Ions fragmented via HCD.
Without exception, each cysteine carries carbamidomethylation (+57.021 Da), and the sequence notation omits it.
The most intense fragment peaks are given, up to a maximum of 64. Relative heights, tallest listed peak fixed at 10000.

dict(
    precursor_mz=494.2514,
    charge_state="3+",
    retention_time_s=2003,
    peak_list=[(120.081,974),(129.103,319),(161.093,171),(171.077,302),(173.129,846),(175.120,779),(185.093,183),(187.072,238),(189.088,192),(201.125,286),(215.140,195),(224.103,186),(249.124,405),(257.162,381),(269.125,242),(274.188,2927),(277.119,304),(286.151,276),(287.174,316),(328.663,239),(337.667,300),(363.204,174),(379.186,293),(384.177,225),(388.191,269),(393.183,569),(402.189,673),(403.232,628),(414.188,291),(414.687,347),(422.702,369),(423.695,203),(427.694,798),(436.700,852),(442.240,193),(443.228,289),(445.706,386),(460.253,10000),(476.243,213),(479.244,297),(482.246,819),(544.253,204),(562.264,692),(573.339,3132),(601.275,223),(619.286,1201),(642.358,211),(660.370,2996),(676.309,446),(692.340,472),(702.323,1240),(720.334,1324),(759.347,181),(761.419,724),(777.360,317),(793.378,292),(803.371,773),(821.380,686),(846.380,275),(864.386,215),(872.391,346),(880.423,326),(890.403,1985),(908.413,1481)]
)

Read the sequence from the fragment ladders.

With a charge of 3+, the precursor at m/z 494.2514 amounts to 1479.732 Da as a neutral molecule.

The y series is read from the C-terminus and starts from water plus a proton (19.018):
y1 175.120: +156.102 = R
y2 274.188: +99.068 = V
y3 403.232: +129.044 = E
y4 460.253: +57.021 = G
y5 573.339: +113.086 = L/I
y6 660.370: +87.031 = S
y7 761.419: +101.049 = T
MH+ exceeds the last y ion by 719.32, corresponding to a stretch that the mass alone does not identify

Starting from a proton (1.007), the b series reads from the N-terminus:
b2 286.151: +285.144 = a mass that would fit E + R, or V + W
b4 562.264: +276.113 = a mass that would fit E + F
b5 619.286: +57.022 = G
b6 720.334: +101.048 = T
b7 821.380: +101.046 = T
b8 908.413: +87.033 = S

From these steps alone: [285.144][276.113]GTTSLGEVR. I and L are not distinguished.

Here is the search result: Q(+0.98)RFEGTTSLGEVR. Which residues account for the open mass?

Q(+0.98)R accounts for the 285.144 gap (calc. 285.144).
FE accounts for the 276.113 gap (calc. 276.111).
Total: 1479.732 Da calculated, 1479.732 Da from the precursor.

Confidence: 99%
Interpreted peaks: 175.120 y1 +R | 274.188 y2 +V | 403.232 y3 +E | 460.253 y4 +G | 573.339 y5 +L | 287.174 y5^2 | 660.370 y6 +S | 761.419 y7 +T | 286.151 b2 +Q(+0.98)R | 562.264 b4 +FE | 619.286 b5 +G | 720.334 b6 +T | 821.380 b7 +T | 908.413 b8 +S | 257.162 y2-NH3 | 442.240 y4-H2O | 443.228 y4-NH3 | 642.358 y6-H2O | 269.125 b2-NH3 | 544.253 b4-H2O | 601.275 b5-H2O | 702.323 b6-H2O | 803.371 b7-H2O | 402.189 b7-H2O^2 | 890.403 b8-H2O | 445.706 b8-H2O^2 | 692.340 a6 | 880.423 a8 | 161.093 TS-CO internal | 171.077 TS-H2O internal | 173.129 SL-CO internal | 187.072 EG internal | 189.088 TS internal | 201.125 SL internal | 249.124 FE-CO internal | 277.119 FE internal | 120.081 imm(F)